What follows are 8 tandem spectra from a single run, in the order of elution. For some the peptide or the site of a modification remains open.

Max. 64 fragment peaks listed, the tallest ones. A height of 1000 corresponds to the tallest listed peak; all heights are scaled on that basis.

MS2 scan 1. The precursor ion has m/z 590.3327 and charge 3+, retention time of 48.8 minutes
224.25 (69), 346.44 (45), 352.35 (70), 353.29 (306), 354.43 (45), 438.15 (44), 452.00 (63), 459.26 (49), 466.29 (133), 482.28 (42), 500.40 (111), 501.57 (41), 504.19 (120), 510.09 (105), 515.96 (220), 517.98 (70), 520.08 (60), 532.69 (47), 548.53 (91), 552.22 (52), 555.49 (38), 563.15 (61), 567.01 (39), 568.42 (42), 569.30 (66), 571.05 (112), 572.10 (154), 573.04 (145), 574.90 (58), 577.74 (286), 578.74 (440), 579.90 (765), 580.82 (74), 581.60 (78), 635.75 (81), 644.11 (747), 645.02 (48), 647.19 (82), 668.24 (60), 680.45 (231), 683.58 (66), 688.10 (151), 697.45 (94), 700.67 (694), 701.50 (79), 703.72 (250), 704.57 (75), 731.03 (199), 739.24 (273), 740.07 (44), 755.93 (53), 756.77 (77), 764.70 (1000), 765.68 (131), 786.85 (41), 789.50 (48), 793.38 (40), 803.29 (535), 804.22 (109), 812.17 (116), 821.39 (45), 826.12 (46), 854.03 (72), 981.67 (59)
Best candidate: QLQLQQQR(+28.03)MQLAQK 85%
Elemental formula: C75H133N25O22S
Measured neutral mass: 1767.976 Da
Stretches of unproven order: Q1-L2, R8-Q10, L11-Q13
Fragment matches: 459.26 y4, 452.00 y7^2+ +R(+28.03)MQ, 515.96 y8^2+ +Q, 579.90 y9^2+ +Q, 644.11 y10^2+ +Q, 700.67 y11^2+ +L, 764.70 y12^2+ +Q, 510.09 y12^3+, 812.17 b13^2+, 569.30 y5-H2O, 466.29 b4-NH3, 647.19 b10-H2O^2+ or b10-NH3^2+, 739.24 b6 or b12-H2O^2+

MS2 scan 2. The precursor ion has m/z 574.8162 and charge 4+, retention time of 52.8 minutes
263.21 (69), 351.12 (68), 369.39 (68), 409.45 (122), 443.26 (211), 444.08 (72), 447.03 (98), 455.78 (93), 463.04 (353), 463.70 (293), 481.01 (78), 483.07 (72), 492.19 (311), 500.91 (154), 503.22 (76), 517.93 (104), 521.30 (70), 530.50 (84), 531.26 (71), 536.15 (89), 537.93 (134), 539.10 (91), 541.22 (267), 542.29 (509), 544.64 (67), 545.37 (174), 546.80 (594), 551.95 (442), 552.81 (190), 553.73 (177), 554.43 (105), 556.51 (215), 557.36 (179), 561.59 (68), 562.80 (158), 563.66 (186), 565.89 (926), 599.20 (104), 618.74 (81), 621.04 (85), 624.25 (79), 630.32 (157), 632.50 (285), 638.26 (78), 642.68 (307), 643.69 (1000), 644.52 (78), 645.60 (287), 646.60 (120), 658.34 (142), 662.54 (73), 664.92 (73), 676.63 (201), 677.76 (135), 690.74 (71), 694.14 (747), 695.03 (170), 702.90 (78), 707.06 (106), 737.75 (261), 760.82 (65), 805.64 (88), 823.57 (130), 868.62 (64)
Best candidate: LPGTPPLFSPPPR(+28.03)HHLDPHR 60%
Measured neutral mass: 2295.236 Da
Fragment matches: 645.60 y10^2+, 694.14 y11^2+ +P, 463.04 y11^3+, 737.75 y12^2+ +S, 492.19 y12^3+, 541.22 y13^3+ +F, 643.69 y16^3+ +PPL, 369.39 b4, 823.57 b8, 351.12 b4-H2O, 545.37 b6-H2O, 658.34 b7-H2O

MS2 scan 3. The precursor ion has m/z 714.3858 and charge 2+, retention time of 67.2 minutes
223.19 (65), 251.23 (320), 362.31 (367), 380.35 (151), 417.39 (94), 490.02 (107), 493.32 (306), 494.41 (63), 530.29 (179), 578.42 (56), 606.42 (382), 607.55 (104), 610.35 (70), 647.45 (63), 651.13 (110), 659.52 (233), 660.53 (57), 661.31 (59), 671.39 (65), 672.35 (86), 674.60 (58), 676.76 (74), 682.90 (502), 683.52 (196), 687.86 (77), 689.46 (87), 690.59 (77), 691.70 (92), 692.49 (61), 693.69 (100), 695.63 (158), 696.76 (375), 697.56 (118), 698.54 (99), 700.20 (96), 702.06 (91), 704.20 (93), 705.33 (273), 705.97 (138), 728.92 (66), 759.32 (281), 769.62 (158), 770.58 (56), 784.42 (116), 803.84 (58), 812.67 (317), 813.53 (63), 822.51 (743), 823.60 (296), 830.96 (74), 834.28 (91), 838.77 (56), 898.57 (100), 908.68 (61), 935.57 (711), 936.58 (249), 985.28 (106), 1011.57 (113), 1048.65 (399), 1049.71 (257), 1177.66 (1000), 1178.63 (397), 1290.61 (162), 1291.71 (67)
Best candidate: HLQ(+0.98)IIYEINQR 99%
Elemental formula: C64H102N18O19
Measured neutral mass: 1426.757 Da
Stretches of unproven order: H1-L2, N9-R11
Fragment matches: 417.39 y3 +NQR, 530.29 y4 +I, 659.52 y5 +E, 822.51 y6 +Y, 935.57 y7 +I, 1048.65 y8 +I, 1177.66 y9 +Q(+0.98), 251.23 b2 +HL, 380.35 b3 +Q(+0.98), 493.32 b4 +I, 606.42 b5 +I, 769.62 b6 +Y, 898.57 b7 +E, 1011.57 b8 +I, 362.31 b3-H2O, 223.19 a2, 578.42 a5, 705.33 parent-H2O^2+, 494.41 b4 isotope, 607.55 b5 isotope, 660.53 y5 isotope, 770.58 b6 isotope, 823.60 y6 isotope, 936.58 y7 isotope, 1049.71 y8 isotope, 1178.63 y9 isotope

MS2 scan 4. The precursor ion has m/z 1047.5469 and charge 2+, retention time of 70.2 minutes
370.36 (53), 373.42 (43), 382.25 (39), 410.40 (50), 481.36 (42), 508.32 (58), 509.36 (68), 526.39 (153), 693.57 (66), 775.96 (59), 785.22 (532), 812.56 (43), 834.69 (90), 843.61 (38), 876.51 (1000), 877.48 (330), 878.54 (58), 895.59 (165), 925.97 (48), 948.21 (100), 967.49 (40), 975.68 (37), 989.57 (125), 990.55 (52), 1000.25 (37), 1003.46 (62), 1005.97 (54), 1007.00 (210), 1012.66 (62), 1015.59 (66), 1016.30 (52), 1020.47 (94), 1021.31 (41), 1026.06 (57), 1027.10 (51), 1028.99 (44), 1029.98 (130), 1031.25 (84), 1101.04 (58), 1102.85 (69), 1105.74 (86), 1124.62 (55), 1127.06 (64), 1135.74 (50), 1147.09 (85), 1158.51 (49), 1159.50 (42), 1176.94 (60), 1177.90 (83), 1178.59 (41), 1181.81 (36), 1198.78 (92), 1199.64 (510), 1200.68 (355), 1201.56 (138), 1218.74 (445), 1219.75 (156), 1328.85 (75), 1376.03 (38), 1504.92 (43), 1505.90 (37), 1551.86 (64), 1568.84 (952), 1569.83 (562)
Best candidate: QALGGVPGSQPLLPSGM(+15.99)DPTR 90%
Elemental formula: C89H148N26O30S
Measured neutral mass: 2093.079 Da
Stretches of unproven order: Q1-A2, L3-G4, P7-Q10, P11-L12, P14-D18, P19-R21
Fragment matches: 373.42 y3 +PTR, 876.51 y8, 989.57 y9 +L, 1199.64 y11 +PL, 1568.84 y15, 785.22 y15^2+, 834.69 y16^2+ +V, 948.21 y19^2+ +LGG, 370.36 b4, 526.39 b6 +GV, 895.59 b10, 1105.74 b12 +PL, 1218.74 b13 +L, 1181.81 y11-H2O, 1551.86 y15-NH3, 410.40 b5-NH3, 508.32 b6-H2O, 509.36 b6-NH3, 975.68 b11-NH3, 877.48 y8 isotope, 990.55 y9 isotope, 1200.68 y11 isotope, 1219.75 b13 isotope, 1569.83 y15 isotope

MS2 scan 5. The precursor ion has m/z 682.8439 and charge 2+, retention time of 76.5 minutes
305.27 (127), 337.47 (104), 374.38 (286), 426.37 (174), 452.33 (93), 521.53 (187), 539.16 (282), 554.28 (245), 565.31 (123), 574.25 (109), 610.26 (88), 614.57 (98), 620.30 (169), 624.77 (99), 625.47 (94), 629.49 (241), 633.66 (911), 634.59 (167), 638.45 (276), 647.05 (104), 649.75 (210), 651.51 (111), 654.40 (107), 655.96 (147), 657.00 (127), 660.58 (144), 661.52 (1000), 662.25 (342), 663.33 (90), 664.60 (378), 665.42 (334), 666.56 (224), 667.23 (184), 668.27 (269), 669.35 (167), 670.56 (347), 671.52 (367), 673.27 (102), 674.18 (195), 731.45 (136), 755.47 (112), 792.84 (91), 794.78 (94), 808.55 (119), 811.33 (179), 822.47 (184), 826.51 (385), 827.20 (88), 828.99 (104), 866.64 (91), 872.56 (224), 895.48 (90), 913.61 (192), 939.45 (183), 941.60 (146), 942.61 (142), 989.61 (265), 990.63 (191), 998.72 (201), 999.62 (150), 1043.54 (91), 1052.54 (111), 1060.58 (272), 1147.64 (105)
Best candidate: AAGLLGANSASFSQA 99%
Elemental formula: C58H93N17O21
Measured neutral mass: 1363.673 Da
Stretches of unproven order: A1-L4, G6-A7, Q14-A15
Fragment matches: 305.27 y3 +SQA, 452.33 y4 +F, 539.16 y5 +S, 610.26 y6 +A, 811.33 y8 +NS, 939.45 y10 +GA, 1052.54 y11 +L, 426.37 b5, 554.28 b7 +GA, 668.27 b8 +N, 755.47 b9 +S, 826.51 b10 +A, 913.61 b11 +S, 1060.58 b12 +F, 1147.64 b13 +S, 895.48 b11-H2O, 1043.54 b12-NH3

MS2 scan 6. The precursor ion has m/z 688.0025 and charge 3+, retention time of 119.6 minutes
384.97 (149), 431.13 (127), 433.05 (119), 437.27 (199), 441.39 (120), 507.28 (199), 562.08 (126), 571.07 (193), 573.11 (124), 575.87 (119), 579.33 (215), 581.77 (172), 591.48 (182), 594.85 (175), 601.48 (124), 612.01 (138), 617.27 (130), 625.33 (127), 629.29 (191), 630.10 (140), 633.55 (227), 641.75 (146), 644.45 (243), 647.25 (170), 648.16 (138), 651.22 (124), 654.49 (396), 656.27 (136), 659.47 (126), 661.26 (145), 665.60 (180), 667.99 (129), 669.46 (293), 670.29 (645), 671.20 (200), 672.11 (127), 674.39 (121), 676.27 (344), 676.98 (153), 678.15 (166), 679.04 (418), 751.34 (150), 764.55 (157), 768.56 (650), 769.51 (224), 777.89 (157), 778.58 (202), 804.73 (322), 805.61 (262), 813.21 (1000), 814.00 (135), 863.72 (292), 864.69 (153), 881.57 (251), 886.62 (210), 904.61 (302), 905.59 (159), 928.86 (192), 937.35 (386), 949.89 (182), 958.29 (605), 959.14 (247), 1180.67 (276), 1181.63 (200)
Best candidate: TSFTPVGDVFELNFM(+15.99)NVK isolated at M+1 70%
Measured neutral mass: 2060.986 Da (M+1 peak)
Fragment matches: 507.28 y4, 654.49 y5 +F, 768.56 y6 +N, 384.97 y6^2+, 881.57 y7 +L, 441.39 y7^2+, 629.29 y10^2+ +VFE, 764.55 y13^2+ +VGD, 813.21 y14^2+ +P, 863.72 y15^2+ +T, 937.35 y16^2+ +F, 437.27 b4, 633.55 b6 +PV, 904.61 b9 +GDV, 1180.67 b11 +FE, 958.29 b17^2+, 886.62 b9-H2O, 769.51 y6 isotope, 905.59 b9 isotope, 1181.63 b11 isotope

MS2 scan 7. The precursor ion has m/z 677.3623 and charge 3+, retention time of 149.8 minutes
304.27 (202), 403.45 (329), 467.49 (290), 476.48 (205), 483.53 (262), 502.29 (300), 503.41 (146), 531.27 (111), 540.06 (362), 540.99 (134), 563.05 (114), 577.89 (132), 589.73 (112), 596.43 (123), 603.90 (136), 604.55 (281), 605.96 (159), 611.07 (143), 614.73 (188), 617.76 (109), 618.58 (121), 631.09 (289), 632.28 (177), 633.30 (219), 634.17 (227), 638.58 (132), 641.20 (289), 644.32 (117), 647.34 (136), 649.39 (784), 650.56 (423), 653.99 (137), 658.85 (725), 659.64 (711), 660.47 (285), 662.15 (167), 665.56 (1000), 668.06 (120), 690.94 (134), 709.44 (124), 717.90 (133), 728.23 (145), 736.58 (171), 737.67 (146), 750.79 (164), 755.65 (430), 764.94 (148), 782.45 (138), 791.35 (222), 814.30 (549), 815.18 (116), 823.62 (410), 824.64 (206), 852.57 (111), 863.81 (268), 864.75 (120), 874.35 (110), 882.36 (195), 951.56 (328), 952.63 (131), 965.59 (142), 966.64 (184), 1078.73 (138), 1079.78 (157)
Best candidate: TFSLFQQLIQ(+0.98)SSFVVER 60% / TFSLFQQLIQSSFVVER isolated at M+1 25% / TFSLFQQ(+0.98)LIQSSFVVER 5%
Measured neutral mass: 2029.065 Da
Fragment matches (best match): 304.27 y2 +ER, 403.45 y3 +V, 502.29 y4 +V, 649.39 y5 +F, 736.58 y6 +S, 823.62 y7 +S, 653.99 y11^2+, 717.90 y12^2+ +Q, 596.43 b5, 852.57 b7 +QQ, 965.59 b8 +L, 483.53 b8^2+, 1078.73 b9 +I, 540.06 b9^2+, 604.55 b10^2+ +Q(+0.98), 764.94 b13^2+ +SSF, 814.30 b14^2+ +V, 650.56 y5 isotope, 824.64 y7 isotope

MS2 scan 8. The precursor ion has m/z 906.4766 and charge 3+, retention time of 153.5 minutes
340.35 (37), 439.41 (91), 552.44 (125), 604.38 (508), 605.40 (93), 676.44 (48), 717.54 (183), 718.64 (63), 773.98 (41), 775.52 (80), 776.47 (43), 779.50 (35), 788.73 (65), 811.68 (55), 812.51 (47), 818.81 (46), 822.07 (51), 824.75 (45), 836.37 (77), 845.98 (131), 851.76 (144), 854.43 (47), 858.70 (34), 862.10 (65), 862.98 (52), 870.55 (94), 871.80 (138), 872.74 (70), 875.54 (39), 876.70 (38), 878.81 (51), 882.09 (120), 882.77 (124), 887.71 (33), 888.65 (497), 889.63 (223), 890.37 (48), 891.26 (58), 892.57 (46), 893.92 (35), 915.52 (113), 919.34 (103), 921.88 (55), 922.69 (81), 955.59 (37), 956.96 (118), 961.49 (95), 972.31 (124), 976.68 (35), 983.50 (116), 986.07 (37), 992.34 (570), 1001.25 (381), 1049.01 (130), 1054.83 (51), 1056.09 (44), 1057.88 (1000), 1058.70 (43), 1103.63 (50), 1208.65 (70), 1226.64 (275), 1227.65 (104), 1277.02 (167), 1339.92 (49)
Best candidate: DVGFGSLVIPGGSVASNLATSALPAGNVF 90%
Elemental formula: C122H193N31O39
Measured neutral mass: 2716.408 Da
Stretches of unproven order: D1-L7, P10-N17, L18-A19, P24-V28
Fragment matches: 604.38 y6, 717.54 y7 +L, 788.73 y8 +A, 875.54 y9 +S, 976.68 y10 +T, 676.44 b7, 775.52 b8 +V, 888.65 b9 +I, 779.50 b17^2+, 871.80 b19^2+ +LA, 1001.25 b22^2+ +TSA, 1057.88 b23^2+ +L, 1277.02 b28^2+, 870.55 b9-H2O, 992.34 b22-H2O^2+, 605.40 y6 isotope, 718.64 y7 isotope, 776.47 b8 isotope, 889.63 b9 isotope

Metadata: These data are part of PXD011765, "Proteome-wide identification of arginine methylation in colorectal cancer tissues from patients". Material from Homo sapiens was analysed. Recorded for this sample: material: colon tumour tissue, pooled from 10 patients; clinical group: colorectal cancer stage II and III. Protease for the digest: trypsin. Fragmentation: CID; instrument: LTQ Orbitrap Velos. The fragment scans are low resolution (about ±0.5 m/z).